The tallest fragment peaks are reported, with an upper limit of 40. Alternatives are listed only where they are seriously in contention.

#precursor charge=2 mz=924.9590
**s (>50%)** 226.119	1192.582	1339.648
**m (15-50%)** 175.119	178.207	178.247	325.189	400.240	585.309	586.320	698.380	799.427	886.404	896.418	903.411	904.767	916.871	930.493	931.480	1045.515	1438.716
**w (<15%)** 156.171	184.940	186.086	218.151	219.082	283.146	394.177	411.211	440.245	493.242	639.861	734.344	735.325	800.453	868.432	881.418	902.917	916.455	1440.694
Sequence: ANPQVFFDMTIGGAPAGR
How sure: 99%
Lower-ranked matches: none
Formula: C82H125N23O24S; Theoretical neutral mass: 1847.8989 Da; Mass error: +2.5 ppm; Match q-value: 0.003; From protein: Peptidyl-prolyl cis-trans isomerase (H9U2Q2); Observed mass: 1847.903 Da
What each peak is: y(13) at 1339.648; int(PQ) at 226.119; y(12) at 1192.582; y(14) at 1438.716; y(11) at 1045.515; int(PQV) at 325.189; y(10) at 930.493; y(7) at 585.309; y(1) at 175.119; y(9) at 799.427; p-NH3++ at 916.455; b(4)-NH3 at 394.177; b(5)-NH3 at 493.242; b(2) at 186.086

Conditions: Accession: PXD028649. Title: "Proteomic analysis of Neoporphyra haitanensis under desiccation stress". The sample material stems from Pyropia haitanensis. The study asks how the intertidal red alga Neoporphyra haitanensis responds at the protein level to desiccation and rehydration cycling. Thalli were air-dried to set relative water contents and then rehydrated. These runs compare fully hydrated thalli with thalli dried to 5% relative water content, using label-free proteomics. The sample: material: thalli; treatment: desiccation to 5% relative water content. The protease used was trypsin. Fragmentation: HCD; instrument: Orbitrap Fusion Lumos.